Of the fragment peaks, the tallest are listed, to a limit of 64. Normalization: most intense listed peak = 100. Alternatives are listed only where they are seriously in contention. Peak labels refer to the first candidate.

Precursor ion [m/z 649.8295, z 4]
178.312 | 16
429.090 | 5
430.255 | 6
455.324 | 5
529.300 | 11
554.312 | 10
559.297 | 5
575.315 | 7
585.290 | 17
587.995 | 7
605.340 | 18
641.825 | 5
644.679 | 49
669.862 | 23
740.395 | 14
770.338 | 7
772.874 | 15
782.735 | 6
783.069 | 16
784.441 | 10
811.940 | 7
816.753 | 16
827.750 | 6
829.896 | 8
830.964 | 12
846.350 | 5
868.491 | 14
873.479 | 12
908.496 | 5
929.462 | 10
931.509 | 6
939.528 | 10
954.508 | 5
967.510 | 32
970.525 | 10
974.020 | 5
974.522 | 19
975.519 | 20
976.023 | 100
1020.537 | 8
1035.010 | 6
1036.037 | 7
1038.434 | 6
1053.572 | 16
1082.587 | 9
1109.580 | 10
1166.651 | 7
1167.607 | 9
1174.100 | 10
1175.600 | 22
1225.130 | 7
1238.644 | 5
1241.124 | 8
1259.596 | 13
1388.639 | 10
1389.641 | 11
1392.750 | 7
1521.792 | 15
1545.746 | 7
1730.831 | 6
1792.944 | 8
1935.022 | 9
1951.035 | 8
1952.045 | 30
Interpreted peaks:
  529.300 c5+
  605.340 c11++
  669.862 c12++
  740.395 c7+
  772.874 z12++
  783.069 c20+++
  816.753 c21+++
  829.896 z13++
  868.491 c8+
  929.462 z15++
  939.528 c9+
  970.525 c17++
  1035.010 z17++
  1036.037 c18++
  1053.572 c10+
  1109.580 c19++
  1174.100 c20++
  1175.600 z20++
  1259.596 z10+
  1388.639 z11+
  1389.641 z11+H+
  1545.746 z12+H+
  1730.831 z14+H+
Best match: TEAPLNPKANREKMTQIMFETF (confidence 99%)
Elemental formula: C114H182N30O35S2
Precursor error: +2.4 ppm
Precursor neutral mass: 2595.289 Da
Order not shown by the fragments: T1-E2, A3-L5, N6-P7, K13-I17

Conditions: Sample from Homo sapiens. Conditions of this sample: method: Orbitrap Fusion Lumos, chymotrypsin digest, EThcD. Enzymatic digestion was performed using chymotrypsin. Fragmentation type: EThcD.